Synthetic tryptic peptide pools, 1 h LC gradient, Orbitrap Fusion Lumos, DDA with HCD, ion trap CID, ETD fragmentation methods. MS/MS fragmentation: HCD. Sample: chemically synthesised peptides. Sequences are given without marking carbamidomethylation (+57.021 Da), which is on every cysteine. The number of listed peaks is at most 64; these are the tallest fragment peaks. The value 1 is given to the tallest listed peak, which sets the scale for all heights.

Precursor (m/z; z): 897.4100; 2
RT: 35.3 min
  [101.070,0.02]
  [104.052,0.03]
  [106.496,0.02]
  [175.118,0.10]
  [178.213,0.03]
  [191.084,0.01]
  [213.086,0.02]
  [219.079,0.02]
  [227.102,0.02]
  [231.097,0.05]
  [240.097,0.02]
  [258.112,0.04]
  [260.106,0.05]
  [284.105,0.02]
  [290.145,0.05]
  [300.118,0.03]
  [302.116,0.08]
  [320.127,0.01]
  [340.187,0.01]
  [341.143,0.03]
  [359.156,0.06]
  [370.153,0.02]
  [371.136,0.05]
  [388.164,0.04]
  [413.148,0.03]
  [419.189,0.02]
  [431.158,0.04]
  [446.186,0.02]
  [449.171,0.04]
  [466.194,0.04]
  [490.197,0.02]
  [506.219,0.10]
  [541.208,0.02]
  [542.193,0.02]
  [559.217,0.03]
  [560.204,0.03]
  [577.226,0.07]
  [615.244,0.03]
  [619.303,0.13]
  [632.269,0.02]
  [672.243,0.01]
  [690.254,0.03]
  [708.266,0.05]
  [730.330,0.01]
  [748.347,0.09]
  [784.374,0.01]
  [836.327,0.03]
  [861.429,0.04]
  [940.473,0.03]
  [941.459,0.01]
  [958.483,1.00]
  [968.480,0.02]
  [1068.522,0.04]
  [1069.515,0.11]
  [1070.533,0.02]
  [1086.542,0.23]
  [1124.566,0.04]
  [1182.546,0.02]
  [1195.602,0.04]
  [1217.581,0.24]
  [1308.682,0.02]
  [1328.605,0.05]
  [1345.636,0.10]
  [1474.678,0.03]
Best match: MSTEQMQPLELSEDR [99%]
Modifications: none; Calculated mass: 1792.7971 Da; Precursor error: +4.6 ppm; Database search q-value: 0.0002; Precursor neutral mass: 1792.805 Da; Order taken from the database: M1-S2
Interpreted peaks:
  [101.070,0.02] imm Q
  [104.052,0.03] imm M
  [106.496,0.02] unknown
  [175.118,0.10] y1
  [178.213,0.03] unknown
  [191.084,0.01] a2
  [213.086,0.02] int(TE-H2O)
  [219.079,0.02] b2
  [227.102,0.02] unknown
  [231.097,0.05] int(TE)
  [240.097,0.02] int(EQ-H2O)
  [258.112,0.04] int(EQ)
  [260.106,0.05] int(QM)
  [284.105,0.02] unknown
  [290.145,0.05] y2
  [300.118,0.03] unknown
  [302.116,0.08] b3-H2O
  [320.127,0.01] b3
  [340.187,0.01] int(PLE)
  [341.143,0.03] int(TEQ-H2O)
  [359.156,0.06] int(TEQ)
  [370.153,0.02] unknown
  [371.136,0.05] unknown
  [388.164,0.04] int(QMQ)
  [413.148,0.03] unknown
  [419.189,0.02] y3
  [431.158,0.04] b4-H2O
  [446.186,0.02] int(STEQ)
  [449.171,0.04] b4
  [466.194,0.04] unknown
  [490.197,0.02] int(TEQM)
  [506.219,0.10] y4
  [541.208,0.02] unknown
  [542.193,0.02] unknown
  [559.217,0.03] b5-H2O
  [560.204,0.03] b5-NH3
  [577.226,0.07] b5
  [615.244,0.03] unknown
  [619.303,0.13] y5
  [632.269,0.02] unknown
  [672.243,0.01] unknown
  [690.254,0.03] b6-H2O
  [708.266,0.05] b6
  [730.330,0.01] y6-H2O
  [748.347,0.09] y6
  [784.374,0.01] unknown
  [836.327,0.03] b7
  [861.429,0.04] y7
  [940.473,0.03] y8-H2O
  [941.459,0.01] y8-NH3
  [958.483,1.00] y8
  [968.480,0.02] unknown
  [1068.522,0.04] y9-H2O
  [1069.515,0.11] y9-NH3
  [1070.533,0.02] y9-NH3 M+1
  [1086.542,0.23] y9
  [1124.566,0.04] unknown
  [1182.546,0.02] unknown
  [1195.602,0.04] unknown
  [1217.581,0.24] y10
  [1308.682,0.02] unknown
  [1328.605,0.05] y11-NH3
  [1345.636,0.10] y11
  [1474.678,0.03] y12